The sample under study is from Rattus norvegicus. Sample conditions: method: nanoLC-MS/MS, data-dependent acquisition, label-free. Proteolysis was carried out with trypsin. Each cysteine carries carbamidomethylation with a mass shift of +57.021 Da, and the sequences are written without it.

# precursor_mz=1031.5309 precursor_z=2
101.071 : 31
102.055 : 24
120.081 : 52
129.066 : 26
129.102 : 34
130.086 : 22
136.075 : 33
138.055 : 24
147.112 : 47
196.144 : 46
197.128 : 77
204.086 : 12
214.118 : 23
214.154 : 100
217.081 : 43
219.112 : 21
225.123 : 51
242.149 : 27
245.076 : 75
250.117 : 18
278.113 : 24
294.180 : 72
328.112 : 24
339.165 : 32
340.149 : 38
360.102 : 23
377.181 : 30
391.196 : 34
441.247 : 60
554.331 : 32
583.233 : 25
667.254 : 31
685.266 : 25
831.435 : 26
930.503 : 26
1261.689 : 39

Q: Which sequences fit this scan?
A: QLDEDTVFALVNYIFFK
Confidence: 99%

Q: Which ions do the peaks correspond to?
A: y1 147.112, y2 294.180, y3 441.247, y4 554.331, y6 831.435, y7 930.503, y10 1261.689, b2 242.149, y1-H2O 129.102, y1-NH3 130.086, b2-NH3 225.123, b3-H2O 339.165, b3-NH3 340.149, b5-H2O 583.233, b6-NH3 685.266, a1 101.071, a2 214.154, internal VN 214.118, internal DT 217.081, internal FA 219.112, internal DE 245.076, internal NY-CO 250.117, internal NY 278.113, internal DED 360.102, internal VNY 377.181, internal NYI 391.196, imm(E) 102.055, imm(F) 120.081, imm(Y) 136.075

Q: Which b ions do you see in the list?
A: b2.